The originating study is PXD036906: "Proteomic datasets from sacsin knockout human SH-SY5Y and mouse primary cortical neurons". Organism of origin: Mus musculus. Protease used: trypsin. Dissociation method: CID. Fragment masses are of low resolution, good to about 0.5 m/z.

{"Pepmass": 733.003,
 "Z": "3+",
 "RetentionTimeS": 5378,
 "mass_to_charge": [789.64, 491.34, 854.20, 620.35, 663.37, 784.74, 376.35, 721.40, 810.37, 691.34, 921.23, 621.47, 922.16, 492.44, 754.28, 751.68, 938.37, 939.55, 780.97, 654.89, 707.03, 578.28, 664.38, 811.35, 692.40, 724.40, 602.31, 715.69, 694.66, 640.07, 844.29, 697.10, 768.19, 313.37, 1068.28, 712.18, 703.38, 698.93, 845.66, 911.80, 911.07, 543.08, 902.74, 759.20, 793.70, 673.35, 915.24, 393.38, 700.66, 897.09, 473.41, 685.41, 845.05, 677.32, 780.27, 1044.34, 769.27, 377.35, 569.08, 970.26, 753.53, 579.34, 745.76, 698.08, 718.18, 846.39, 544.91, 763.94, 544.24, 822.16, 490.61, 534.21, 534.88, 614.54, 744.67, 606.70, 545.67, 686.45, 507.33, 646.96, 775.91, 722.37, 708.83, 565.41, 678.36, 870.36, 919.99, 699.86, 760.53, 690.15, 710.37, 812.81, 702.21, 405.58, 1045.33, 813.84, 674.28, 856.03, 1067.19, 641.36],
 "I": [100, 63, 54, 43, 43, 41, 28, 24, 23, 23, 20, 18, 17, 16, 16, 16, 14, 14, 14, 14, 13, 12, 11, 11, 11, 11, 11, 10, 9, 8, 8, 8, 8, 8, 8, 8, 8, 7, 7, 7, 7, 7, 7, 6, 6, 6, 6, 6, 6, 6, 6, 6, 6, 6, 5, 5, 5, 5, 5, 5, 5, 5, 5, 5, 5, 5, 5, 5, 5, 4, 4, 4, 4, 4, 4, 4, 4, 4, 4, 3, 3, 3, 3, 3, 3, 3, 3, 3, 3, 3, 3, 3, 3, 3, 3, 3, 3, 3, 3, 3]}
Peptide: (tmt)-YNGVFQEC(cam)C(triox)QAEDK(tmt)
Est. probability: 90%
Modified residues: a TMT 6/10/11-plex tag on the N-terminus, carbamidomethylation on C8, trioxidation on C9 and a TMT 6/10/11-plex tag on K14 | Elemental formula: C86[13C]8H143N21[15N]2O33S2 | Explained intensity: 50% | Precursor neutral mass: 2195.987 Da | Order not shown by the fragments: Y1-N2, G3-V4, E7-Q10
Assigned peaks: y1 at 376.35, y1 isotope at 377.35, y2 at 491.34, y2 isotope at 492.44, b2 at 507.33, y3-H2O at 602.31, y3 at 620.35, y3 isotope at 621.47, b4 at 663.37, b4 isotope at 664.38, y4-H2O at 673.35, y4-H2O isotope at 674.28, y4 at 691.34, y4 isotope at 692.40, y9^2+ at 694.66, b10^2+ at 754.28, y10^2+ at 768.19, b11^2+ at 789.64, b5 at 810.37, b5 isotope at 811.35, b12^2+ at 854.20, b6 at 938.37